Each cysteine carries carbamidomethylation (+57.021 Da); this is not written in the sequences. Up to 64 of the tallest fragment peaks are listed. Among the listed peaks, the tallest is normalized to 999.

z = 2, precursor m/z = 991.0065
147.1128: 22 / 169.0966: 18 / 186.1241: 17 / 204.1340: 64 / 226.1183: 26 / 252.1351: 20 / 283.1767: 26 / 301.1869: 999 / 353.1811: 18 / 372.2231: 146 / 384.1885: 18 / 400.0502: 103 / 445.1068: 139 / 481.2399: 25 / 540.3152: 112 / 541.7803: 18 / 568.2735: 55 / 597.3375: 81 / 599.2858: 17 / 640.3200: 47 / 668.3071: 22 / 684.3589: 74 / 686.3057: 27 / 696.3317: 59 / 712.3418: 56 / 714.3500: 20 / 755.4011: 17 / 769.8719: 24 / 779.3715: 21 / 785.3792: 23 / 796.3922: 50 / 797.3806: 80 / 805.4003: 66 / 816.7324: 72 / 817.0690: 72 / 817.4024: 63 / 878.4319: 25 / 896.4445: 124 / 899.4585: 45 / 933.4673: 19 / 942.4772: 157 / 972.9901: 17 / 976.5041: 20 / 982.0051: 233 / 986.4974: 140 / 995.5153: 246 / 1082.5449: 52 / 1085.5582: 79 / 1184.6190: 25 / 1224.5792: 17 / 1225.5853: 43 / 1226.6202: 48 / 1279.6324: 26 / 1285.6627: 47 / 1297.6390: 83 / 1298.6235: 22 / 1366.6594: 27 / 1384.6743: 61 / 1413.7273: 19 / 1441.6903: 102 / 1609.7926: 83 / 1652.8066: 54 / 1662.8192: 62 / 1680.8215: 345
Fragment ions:
147.1128	y1
169.0966	internal-PA
186.1241	y2-H2O
204.1340	y2
226.1183	internal-GPA
252.1351	b3
283.1767	y3-H2O
301.1869	y3
353.1811	b4
372.2231	y4
384.1885	internal-PGTGA
481.2399	b6
540.3152	y6
568.2735	b7
597.3375	y7
684.3589	y8
696.3317	b9
755.4011	y9
779.3715	b10-H2O
797.3806	b10
878.4319	b11-H2O
896.4445	b11
899.4585	y11
933.4673	y23-H2O²⁺
942.4772	y23²⁺
982.0051	p-H2O²⁺
986.4974	y12
995.5153	b12
1082.5449	b13
1085.5582	y13
1184.6190	y14
1279.6324	b16-H2O
1285.6627	y15
1297.6390	b16
1366.6594	b17-H2O
1384.6743	b17
1413.7273	y17
1441.6903	b18
1609.7926	b20
1662.8192	b21-H2O
1680.8215	b21
Candidate: PPGTGASGATVVSGSASGPAAPGK (very strong)
Mods: none
Formula: C83H137N25O31
Mass error: +3.6 ppm
Matched intensity: 79%
Bonds covered: 18 of 23
Order not fixed by the main ion series: P2-G3, G5-A6, G8-A9, G14-S15, P19-A20

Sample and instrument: Organism: Homo sapiens. Sample details: strain: HEK293T; material: cells. Fragmentation was carried out by HCD.